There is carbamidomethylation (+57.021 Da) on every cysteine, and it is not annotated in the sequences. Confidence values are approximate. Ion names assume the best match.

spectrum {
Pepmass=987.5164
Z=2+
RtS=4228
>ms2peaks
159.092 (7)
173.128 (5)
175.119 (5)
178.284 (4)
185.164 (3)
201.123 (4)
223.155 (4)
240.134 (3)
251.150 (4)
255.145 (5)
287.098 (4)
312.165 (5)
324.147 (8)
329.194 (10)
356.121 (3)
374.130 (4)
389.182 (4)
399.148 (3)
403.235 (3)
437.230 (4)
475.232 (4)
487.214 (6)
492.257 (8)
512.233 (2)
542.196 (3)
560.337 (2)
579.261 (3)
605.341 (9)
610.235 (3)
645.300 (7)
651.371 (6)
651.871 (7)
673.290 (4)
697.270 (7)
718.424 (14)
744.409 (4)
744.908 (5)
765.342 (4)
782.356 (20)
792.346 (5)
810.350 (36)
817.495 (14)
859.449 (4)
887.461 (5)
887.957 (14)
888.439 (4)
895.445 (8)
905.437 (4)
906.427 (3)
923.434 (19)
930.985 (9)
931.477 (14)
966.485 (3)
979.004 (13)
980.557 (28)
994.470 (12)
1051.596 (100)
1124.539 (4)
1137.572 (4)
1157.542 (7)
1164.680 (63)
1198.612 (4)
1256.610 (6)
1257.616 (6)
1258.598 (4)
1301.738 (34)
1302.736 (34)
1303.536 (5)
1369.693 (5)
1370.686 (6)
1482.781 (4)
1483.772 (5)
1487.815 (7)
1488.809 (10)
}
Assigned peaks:
- imm(W), 159.092
- a2, 173.128
- y1, 175.119
- b2, 201.123
- internal HI-CO, 223.155
- b3-H2O, 240.134
- internal HI, 251.150
- y2-NH3, 255.145
- internal GGGD, 287.098
- y3-NH3, 312.165
- internal WH, 324.147
- y3, 329.194
- internal WHI, 437.230
- y4-NH3, 475.232
- b6, 487.214
- y4, 492.257
- y5, 605.341
- a7, 645.300
- y11²⁺, 651.371
- y11²⁺ M+1, 651.871
- b7, 673.290
- y6, 718.424
- y12²⁺, 744.409
- y12²⁺ M+1, 744.908
- a8, 782.356
- b8-H2O, 792.346
- b8, 810.350
- y7, 817.495
- y16²⁺, 887.461
- a9, 895.445
- b9-H2O, 905.437
- b9, 923.434
- y17²⁺, 930.985
- a10, 966.485
- prec-NH3²⁺, 979.004
- y8, 980.557
- b10, 994.470
- y9, 1051.596
- b11, 1157.542
- y10, 1164.680
- b12, 1256.610
- b12 M+1, 1257.616
- y11, 1301.738
- y11 M+1, 1302.736
- b13, 1369.693
- b13 M+1, 1370.686
- b14, 1482.781
- b14 M+1, 1483.772
- y12, 1487.815
- y12 M+1, 1488.809
Match: LSGGGDWHIAYVLLYGPR (prob. 99%)
Mods: none
Formula: C93H136N24O24
Monoisotopic mass: 1973.0159 Da
Organism: Mus musculus
Precursor neutral mass: 1973.018 Da
Residues the ladder does not order: G3-D6, G16-P17

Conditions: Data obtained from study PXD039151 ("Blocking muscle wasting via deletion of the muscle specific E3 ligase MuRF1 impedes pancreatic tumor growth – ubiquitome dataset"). The sample was sourced from Mus musculus. Conditions of this sample: material: tibialis anterior muscle (pooled); extract: diGly (K-ε-GG) ubiquitin remnant peptide enrichment. The peptides result from digestion with trypsin. Fragmentation was carried out by HCD, with Orbitrap Fusion Lumos as the instrument.